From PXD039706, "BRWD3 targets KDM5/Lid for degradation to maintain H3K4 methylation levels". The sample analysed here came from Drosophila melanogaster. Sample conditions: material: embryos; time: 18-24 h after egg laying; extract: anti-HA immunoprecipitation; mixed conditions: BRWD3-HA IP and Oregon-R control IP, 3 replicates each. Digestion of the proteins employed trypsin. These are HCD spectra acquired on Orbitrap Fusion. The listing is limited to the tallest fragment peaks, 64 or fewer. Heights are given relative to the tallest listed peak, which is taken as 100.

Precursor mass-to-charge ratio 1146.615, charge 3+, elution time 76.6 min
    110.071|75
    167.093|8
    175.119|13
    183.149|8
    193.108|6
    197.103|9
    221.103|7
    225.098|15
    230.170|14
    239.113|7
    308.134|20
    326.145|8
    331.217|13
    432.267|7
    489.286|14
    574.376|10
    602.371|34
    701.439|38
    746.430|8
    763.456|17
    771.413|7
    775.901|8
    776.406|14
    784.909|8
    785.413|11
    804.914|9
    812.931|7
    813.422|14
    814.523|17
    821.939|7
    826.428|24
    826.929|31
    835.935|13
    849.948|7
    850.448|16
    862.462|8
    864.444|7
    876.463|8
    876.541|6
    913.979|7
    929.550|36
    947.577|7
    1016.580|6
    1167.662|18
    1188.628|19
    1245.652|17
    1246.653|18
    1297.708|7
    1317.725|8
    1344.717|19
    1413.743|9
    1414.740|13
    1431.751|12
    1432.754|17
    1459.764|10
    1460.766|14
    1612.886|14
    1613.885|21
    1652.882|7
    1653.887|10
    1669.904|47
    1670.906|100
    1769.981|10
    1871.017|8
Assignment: [+229.1629]-TTGIVLDSGDGVSHTVPIYEGYALPH[+57.0215]AILR, 70%
Measured neutral mass: 3436.823 Da
Peak annotations: 110.071 imm(H), 1669.904 y14, 701.439 b5, 929.550 b7, 602.371 b4, 826.929 b15-H2O++ M+1, 826.428 b15-H2O++, 308.134 int. SHT-H2O, 1344.717 b12, 1188.628 b10, 1167.662 y10, 1246.653 b11 M+1, 1245.652 b11, 1432.754 b13 M+1, 763.456 y6, 814.523 b6, 225.098 int. SH, 776.406 b14-H2O++ M+1, 489.286 b3, 230.170 tag ion, 1460.766 y12 M+1, 175.119 y1, 331.217 b1, 1414.740 b13-H2O M+1, 1431.751 b13, 785.413 b14++ M+1, 1459.764 y12, 574.376 a4, 1653.887 y14-NH3 M+1, 1413.743 b13-H2O, 197.103 int. SH-CO, 775.901 b14-H2O++, 746.430 y6-NH3, 326.145 int. SHT, 784.909 b14++, 432.267 b2, 947.577 y8, 221.103 int. HT-H2O, 239.113 int. HT, 1652.882 y14-NH3, 1016.580 b8, 876.541 y7